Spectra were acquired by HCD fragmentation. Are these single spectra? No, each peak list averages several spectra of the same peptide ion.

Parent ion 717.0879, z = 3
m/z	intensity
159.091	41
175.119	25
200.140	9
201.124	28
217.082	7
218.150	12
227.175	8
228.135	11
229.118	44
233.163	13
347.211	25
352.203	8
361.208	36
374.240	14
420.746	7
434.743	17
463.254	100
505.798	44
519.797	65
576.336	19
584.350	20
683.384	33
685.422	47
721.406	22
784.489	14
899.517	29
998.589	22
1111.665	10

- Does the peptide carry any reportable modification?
  No modification to report.

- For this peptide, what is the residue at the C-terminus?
  Lysine (K)

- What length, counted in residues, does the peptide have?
  Peptide length = 21 residues.

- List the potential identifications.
  RLGVASHFGLLVDVPTIGVAK, probability 0.99

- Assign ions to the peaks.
  y2 = 218.150; y4 = 374.240; y7 = 685.422; y8 = 784.489; y9 = 899.517; y10 = 998.589; y11 = 1111.665; b6 = 584.350; b7 = 721.406; b7^2+ = 361.208; b8^2+ = 434.743; b9^2+ = 463.254; b10^2+ = 519.797; b11^2+ = 576.336; b13^2+ = 683.384; y2-H2O = 200.140; y2-NH3 = 201.124; b7-H2O^2+ = 352.203; internal LL = 227.175; internal GVA = 228.135

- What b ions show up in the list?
  b6, b7, b8, b9, b10, b11 and b13.

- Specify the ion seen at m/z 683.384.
  m/z 683.384 = b13^2+; the first 13 residues (RLGVASHFGLLVD), charge 2+.

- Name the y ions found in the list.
  y2, y4, y7, y8, y9, y10 and y11.